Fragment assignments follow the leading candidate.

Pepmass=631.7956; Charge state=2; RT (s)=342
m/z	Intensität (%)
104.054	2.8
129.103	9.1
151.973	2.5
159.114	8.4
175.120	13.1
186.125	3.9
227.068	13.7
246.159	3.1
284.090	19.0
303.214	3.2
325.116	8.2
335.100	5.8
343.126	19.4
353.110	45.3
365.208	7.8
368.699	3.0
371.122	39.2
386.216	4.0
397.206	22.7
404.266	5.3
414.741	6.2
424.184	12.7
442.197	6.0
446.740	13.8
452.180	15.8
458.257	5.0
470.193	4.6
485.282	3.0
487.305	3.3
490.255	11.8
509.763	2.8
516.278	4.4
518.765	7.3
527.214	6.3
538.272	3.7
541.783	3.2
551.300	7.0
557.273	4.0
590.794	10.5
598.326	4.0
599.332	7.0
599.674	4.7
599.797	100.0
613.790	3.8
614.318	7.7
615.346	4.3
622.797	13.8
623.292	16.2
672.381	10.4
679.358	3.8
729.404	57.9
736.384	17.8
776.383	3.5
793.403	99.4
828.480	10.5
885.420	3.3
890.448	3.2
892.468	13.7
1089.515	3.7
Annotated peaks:
y1 175.120
y2 303.214
y3 404.266
y4 551.300
y5 679.358
y6 736.384
y6++ 368.699
y7 793.403
y7++ 397.206
y8 892.468
y8++ 446.740
y9++ 490.255
y10++ 518.765
b2 227.068
b3 284.090
b4 371.122
b5 470.193
b6 527.214
y4-CH4SO 487.305
y6-CH4SO 672.381
y7-CH4SO 729.404
y7-NH3 776.383
y7-CH4SO++ 365.208
y8-CH4SO++ 414.741
y9-CH4SO++ 458.257
y10-H2O++ 509.763
b4-H2O 353.110
b5-H2O 452.180
a4 343.126
a5 442.197
p-CH4SO++ 599.797
p-H2O++ 622.797
p-NH3++ 623.292
Imm-M 104.054
ID: EN[-17.0265]GSVGGQM[+15.9949]TKR (likely)
Measured neutral mass: 1261.577 Da

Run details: This sample is of Acididesulfobacillus acetoxydans origin. Conditions of this sample: strain: DSM 29876; material: cells; medium: anoxic basal medium with glycerol and yeast extract; time: mid-exponential phase; treatment: sulfate as electron acceptor (20 mM sulfate). Proteins were subjected to digestion with trypsin. Spectra were recorded on Orbitrap Exploris 480 using HCD fragmentation.